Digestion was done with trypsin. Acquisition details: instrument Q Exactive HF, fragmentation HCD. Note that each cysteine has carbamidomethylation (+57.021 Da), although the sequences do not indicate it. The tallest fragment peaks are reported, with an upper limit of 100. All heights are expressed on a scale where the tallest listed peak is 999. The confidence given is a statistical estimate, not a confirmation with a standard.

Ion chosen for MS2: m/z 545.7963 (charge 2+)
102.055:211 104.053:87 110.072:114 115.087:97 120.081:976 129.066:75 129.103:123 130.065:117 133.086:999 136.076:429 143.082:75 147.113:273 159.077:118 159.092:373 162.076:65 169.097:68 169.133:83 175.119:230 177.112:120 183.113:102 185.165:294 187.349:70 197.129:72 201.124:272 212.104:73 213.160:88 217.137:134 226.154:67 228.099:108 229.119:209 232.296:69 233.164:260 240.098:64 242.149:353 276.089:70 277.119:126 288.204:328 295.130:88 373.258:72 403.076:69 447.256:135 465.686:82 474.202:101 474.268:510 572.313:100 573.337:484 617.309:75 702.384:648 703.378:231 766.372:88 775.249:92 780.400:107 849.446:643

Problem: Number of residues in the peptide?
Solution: 10 amino acid residues.

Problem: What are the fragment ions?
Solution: 175.119 is y1; 288.204 is y2; 474.268 is y4; 573.337 is y5; 702.384 is y6; 849.446 is y7; 129.066 is b2; 242.149 is b3; 102.055 is imm. E; 120.081 is imm. F

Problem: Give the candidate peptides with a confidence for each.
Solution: AGLFEVGEIR (99%)

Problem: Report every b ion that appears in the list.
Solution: b2 and b3.

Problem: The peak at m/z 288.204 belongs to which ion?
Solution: m/z 288.204: y2, the last 2 residues (IR), charge 1+.

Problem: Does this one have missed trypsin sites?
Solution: There are none.

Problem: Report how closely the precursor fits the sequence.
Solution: The error is -3.5 ppm, given a calculated m/z of 545.7982.